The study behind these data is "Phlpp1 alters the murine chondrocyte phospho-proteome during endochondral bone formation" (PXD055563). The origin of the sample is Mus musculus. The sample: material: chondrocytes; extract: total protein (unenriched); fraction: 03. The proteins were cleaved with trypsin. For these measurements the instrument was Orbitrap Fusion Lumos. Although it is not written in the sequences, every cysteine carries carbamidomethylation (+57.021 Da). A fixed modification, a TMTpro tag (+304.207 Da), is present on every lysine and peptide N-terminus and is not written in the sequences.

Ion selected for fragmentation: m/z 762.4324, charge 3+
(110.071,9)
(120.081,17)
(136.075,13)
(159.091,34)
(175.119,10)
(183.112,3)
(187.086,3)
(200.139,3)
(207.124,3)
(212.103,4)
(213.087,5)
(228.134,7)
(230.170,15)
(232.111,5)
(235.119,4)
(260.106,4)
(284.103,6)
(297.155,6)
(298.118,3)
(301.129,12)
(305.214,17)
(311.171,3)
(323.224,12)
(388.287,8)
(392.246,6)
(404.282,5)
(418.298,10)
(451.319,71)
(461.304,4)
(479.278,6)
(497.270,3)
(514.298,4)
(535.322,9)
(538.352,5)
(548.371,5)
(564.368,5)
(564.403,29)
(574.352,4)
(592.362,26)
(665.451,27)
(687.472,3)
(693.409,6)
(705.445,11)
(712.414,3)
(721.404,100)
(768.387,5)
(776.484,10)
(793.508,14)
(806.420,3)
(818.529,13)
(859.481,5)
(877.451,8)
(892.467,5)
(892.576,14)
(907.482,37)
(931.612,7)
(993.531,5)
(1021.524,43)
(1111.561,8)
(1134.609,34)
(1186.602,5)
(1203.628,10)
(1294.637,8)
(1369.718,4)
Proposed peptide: SSLEWNLCVVQTLK (prob. 99%)
Modified residues: only the fixed ones
Formula: C90[13C]14H171N21[15N]4O29S
Calculated mass: 2284.2746 Da
Explained intensity: 67%
Source protein: E3 SUMO-protein ligase RanBP2 (Ranbp2, Q9ERU9)
Location: 199-212
Stretches of unproven order: none
Marked peaks: 159.091 Imm-W, 200.139 int NL-CO, 228.134 int NL, 232.111 int CV-CO, 260.106 int CV, 301.129 int WN, 305.214 cleaved tag, 392.246 b1, 451.319 y1, 479.278 b2, 564.368 a3, 564.403 y2, 574.352 b3-H2O, 592.362 b3, 665.451 y3, 693.409 a4, 721.404 b4, 776.484 y4-NH3, 793.508 y4, 892.576 y5, 907.482 b5, 993.531 a6, 1021.524 b6, 1134.609 b7, 1294.637 b8